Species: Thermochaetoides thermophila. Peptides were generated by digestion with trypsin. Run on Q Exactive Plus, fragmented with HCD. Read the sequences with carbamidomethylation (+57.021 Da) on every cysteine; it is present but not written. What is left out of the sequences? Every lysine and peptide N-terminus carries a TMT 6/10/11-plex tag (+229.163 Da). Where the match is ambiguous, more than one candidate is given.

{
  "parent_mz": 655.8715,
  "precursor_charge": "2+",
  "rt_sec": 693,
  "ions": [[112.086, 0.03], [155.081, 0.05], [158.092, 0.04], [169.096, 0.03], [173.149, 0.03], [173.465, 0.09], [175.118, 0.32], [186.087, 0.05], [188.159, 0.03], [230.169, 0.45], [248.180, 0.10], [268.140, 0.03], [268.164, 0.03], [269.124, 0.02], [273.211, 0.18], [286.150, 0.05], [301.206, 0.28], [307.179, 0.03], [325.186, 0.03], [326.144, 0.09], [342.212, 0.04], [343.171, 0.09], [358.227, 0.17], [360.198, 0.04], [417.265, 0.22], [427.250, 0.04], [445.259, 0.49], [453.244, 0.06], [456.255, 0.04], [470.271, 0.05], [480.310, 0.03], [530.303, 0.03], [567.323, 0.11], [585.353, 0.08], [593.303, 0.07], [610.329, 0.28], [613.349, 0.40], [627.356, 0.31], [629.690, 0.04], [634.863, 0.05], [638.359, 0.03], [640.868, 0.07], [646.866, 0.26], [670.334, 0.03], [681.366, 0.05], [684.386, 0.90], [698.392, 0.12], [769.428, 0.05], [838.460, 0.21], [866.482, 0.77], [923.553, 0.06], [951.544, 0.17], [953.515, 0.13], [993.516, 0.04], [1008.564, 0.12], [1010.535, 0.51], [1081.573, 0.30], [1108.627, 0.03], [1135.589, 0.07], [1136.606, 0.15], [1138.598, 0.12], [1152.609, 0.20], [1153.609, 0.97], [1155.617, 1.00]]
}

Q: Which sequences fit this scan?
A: AGSPAAPGLGQR
How sure: 0.99
Not ruled out: none

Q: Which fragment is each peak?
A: immonium R-NH3 112.086; internal PG 155.081; y1-NH3 158.092; internal PA 169.096; y1 175.118; internal GQ 186.087; tag ion 230.169; internal PGL 268.164; a1 273.211; y2-NH3 286.150; b1 301.206; internal PGLG 325.186; y3-NH3 343.171; b2 358.227; y3 360.198; a3 417.265; b3-H2O 427.250; b3 445.259; internal PGLGQ 453.244; y4-NH3 456.255; y5 530.303; a5 585.353; y6-NH3 610.329; b5 613.349; y6 627.356; p-H2O²⁺ 646.866; y7-NH3 681.366; b6 684.386; y7 698.392; y8 769.428; b8 838.460; y9 866.482; a9 923.553; b9 951.544; y10 953.515; y11-NH3 993.516; b10 1008.564; y11 1010.535

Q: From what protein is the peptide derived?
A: Protein phosphatase PP2A regulatory subunit B (CTHT_0010180, G0S0I9, Chaetomium thermophilum), residues 424 to 435.

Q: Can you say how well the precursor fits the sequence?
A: By calculation the m/z is 655.8725, which means an error of -1.6 ppm.

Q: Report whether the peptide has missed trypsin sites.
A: No missed sites.